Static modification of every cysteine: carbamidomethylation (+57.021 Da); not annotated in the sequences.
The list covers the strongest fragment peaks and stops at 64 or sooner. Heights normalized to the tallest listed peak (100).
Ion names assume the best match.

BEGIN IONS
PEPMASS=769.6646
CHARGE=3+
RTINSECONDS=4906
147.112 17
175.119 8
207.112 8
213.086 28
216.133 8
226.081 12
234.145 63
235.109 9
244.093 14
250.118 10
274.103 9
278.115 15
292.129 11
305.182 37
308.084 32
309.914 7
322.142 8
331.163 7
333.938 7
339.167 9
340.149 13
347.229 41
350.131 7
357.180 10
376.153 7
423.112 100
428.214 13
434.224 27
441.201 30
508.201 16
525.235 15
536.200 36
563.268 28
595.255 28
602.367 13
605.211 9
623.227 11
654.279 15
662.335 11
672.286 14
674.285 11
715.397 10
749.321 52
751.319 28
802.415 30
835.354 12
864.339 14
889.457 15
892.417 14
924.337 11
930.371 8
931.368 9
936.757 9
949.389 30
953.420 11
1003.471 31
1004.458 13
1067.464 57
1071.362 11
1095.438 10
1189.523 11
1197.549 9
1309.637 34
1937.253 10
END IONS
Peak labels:
147.112,y1
305.182,y3
434.224,y4
563.268,y5
662.335,y6
953.420,y9
1067.464,y10
244.093,b2
357.180,b3
428.214,b4
672.286,b6
835.354,b7
949.389,b8
1003.471,y10-CH4SO
226.081,b2-H2O
339.167,b3-H2O
340.149,b3-NH3
525.235,b5-H2O
654.279,b6-H2O
376.153,int M(+15.99)VE
ID: QDIADEYNYQNSGM(+15.99)VEEGTK
ID confidence: secure
Alternative assignments: none found
Precursor error: +3.2 ppm
Matched intensity: 32%
Backbone bonds with an ion: 13 of 19
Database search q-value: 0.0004
Source protein: Penicillin-binding protein activator LpoB (B9G79_17215, A0A1Z3NCI4)
Position in protein: 115-134
Stretches of unproven order: Q1-D2, D5-E6, Y9-Q10, S12-M14, G18-T19

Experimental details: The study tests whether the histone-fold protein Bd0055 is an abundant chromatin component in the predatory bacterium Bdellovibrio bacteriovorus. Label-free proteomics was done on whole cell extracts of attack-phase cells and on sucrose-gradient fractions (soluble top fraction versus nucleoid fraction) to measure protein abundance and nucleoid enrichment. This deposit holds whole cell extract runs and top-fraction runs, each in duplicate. Recorded for this sample: organism: Bdellovibrio bacteriovorus; material: cells; extract: whole cell extract; method: Q Exactive, HCD, 120 min gradient. The protease used was trypsin. MS2 fragmentation method: HCD.